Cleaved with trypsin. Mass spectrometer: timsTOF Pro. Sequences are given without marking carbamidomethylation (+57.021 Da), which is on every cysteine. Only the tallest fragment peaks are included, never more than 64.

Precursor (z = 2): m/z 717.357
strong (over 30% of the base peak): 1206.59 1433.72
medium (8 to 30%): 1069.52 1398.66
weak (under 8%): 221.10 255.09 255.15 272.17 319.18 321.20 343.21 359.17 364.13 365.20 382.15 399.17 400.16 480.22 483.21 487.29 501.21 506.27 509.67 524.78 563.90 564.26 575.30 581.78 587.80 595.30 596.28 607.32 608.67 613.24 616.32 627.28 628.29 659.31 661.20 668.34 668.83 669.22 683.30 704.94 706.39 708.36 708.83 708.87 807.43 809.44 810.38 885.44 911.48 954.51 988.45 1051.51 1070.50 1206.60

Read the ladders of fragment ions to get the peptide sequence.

The precursor ion at m/z 717.357 carries charge 2+, so its neutral mass is 1432.699 Da.

y ladder (C-terminus first), start = water + proton (19.018):
y2 272.17: +253.15 = a gap consistent with P + R
y3 343.21: +71.04 = A
y4 506.27: +163.06 = Y
y5 607.32: +101.05 = T
y6 706.39: +99.07 = V
y7 807.43: +101.04 = T
y8 954.51: +147.08 = F
y9 1069.52: +115.01 = D
y10 1206.59: +137.07 = H
How far from the last y ion to MH+? 227.12 = a gap consistent with L/I + N, or Q + V

With a proton (1.007) as the starting point, the b ladder from the N-terminus reads:
b? 365.20: +364.19 = an unresolved gap
b? 480.22: +115.02 = D
b? 627.28: +147.06 = F

From these steps alone: <227.12>HDFTVTYA<253.15>.

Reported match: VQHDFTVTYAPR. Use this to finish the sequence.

- VQ: calculated 227.127, observed 227.12
- PR: calculated 253.154, observed 253.15
Whole peptide: calculated 1432.710 Da, measured 1432.699.

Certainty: 99%
Peak identities: {"255.15": "y2-NH3", "272.17": "y2", "343.21": "y3", "365.20": "b3", "480.22": "b4", "501.21": "internal HDFT", "506.27": "y4", "581.78": "b10++", "595.30": "y10-NH3++", "607.32": "y5", "627.28": "b5", "659.31": "y11-NH3++", "706.39": "y6", "708.36": "prec-H2O++", "807.43": "y7", "810.38": "b7-NH3", "954.51": "y8", "1051.51": "y9-H2O", "1069.52": "y9", "1206.59": "y10", "1433.72": "prec"}